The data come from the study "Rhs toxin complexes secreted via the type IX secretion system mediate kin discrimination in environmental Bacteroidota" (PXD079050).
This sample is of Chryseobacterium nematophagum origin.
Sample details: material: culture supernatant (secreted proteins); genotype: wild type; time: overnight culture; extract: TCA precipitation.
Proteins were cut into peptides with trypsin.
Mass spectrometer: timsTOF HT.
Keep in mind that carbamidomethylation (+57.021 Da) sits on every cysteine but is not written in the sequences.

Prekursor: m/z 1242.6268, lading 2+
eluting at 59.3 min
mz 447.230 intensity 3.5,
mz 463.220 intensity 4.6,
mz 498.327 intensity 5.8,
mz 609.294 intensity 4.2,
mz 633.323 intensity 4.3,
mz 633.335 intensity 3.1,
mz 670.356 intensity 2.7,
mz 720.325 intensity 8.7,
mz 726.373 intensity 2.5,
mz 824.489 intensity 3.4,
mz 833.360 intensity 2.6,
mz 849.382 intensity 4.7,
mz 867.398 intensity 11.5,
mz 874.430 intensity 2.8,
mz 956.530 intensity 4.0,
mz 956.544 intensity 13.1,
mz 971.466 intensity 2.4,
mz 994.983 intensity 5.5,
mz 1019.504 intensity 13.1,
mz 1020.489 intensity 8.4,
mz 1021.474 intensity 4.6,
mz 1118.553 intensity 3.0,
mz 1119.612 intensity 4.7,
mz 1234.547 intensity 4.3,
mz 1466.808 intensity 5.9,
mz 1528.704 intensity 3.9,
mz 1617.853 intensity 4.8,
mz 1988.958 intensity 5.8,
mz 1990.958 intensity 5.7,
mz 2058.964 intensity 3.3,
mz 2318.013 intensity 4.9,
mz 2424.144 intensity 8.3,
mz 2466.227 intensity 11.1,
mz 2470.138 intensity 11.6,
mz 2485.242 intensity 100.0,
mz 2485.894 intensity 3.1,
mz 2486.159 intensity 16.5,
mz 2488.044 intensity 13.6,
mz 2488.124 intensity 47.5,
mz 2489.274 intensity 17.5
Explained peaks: y5 (463.220), y7 (633.323), y10 (956.544), y11 (1119.612), y16 (1617.853), b7 (720.325), b8 (867.398), b14 (1528.704), b8-H2O (849.382)
Peptide: NGTATFQFPSQSVYPLLGLDGSGK, 0.90
Molecular formula: C112H170N28O36
Calculated monoisotopic mass: 2483.2333 Da
Error: +2.3 ppm
Species: Chryseobacterium nematophagum
Residues whose order the peaks leave open: N1-Q7, P9-V13, P15-L17, G18-L19, D20-K24
Further peaks fit a co-eluting peptide: TLIVAPQTAGCVGVVPM[+15.9949]QCLQVK/2 at m/z 1243.15, with b5 (498.327), b8 (824.489), y8 (1019.504), b15 (1466.808)